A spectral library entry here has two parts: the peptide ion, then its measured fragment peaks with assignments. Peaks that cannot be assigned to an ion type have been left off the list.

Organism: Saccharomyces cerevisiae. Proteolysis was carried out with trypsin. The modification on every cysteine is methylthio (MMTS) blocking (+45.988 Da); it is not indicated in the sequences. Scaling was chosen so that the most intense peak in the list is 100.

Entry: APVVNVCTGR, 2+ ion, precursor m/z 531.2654
141.103	45	a2
158.094	12	y1-17
169.098	61	b2
175.120	35	y1
268.166	31	b3
482.184	18	y4
495.747	23	y9^2
563.247	28	y5-18
581.254	23	y5
695.300	93	y6
794.367	100	y7
893.433	49	y8
Estimated probability: 99%

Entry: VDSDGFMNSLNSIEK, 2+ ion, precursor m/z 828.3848
102.055	17	immonium E
120.081	100	immonium F
129.103	54	y1-18
130.087	22	y1-17
147.113	29	y1
187.109	22	a2
215.104	40	b2
242.079	25	internal-SDG-18
258.145	27	y2-18
260.090	20	internal-SDG
590.317	19	y5
703.404	12	y6
790.428	17	y7
904.487	21	y8
1035.511	19	y9
Estimated probability: 99%

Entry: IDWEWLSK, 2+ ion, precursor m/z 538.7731
129.103	52	y1-18
130.087	17	y1-17
147.113	31	y1
159.092	51	immonium W
201.124	100	a2
216.135	8	y2-18
229.119	31	b2
234.145	34	y2
347.229	21	y3
431.157	32	internal-DWE
502.209	18	internal-WEW
533.311	45	y4
615.298	19	internal-WEWL
617.240	14	internal-DWEW
662.355	34	y5
848.430	51	y6
945.460	8	y7-18
963.462	73	y7
Estimated probability: 99%